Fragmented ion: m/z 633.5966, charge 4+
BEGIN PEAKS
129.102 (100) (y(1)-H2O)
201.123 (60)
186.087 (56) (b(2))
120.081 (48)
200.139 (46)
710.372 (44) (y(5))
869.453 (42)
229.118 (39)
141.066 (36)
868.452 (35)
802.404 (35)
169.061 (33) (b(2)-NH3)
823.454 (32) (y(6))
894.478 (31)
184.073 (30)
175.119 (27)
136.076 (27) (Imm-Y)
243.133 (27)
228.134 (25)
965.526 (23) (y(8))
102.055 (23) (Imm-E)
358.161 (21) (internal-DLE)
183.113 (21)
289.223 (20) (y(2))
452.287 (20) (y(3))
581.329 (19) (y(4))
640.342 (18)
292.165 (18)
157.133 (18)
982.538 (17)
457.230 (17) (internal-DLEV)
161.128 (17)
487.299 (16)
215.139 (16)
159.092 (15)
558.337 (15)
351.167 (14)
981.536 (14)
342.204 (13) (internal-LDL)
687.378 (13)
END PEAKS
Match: ANNLDLEVIKVDLEAAIEEYK[Methyl]K (outside chance)
Observed mass: 2530.357 Da

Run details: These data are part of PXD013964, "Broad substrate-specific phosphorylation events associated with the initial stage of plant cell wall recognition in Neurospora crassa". The sample was taken from Neurospora crassa. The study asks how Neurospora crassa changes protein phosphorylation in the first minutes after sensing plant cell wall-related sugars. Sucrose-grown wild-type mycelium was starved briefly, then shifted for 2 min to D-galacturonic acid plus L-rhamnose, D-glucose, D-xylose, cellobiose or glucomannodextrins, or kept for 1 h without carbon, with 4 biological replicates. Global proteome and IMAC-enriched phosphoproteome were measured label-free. The sample: strain: FGSC 2489; genotype: wild type; medium: Vogel's salts, pre-grown on 2% sucrose; treatment: glucomannodextrins; dose: 2 mM; time: 2 minute. The proteins underwent trypsin digestion. Acquired on Q Exactive.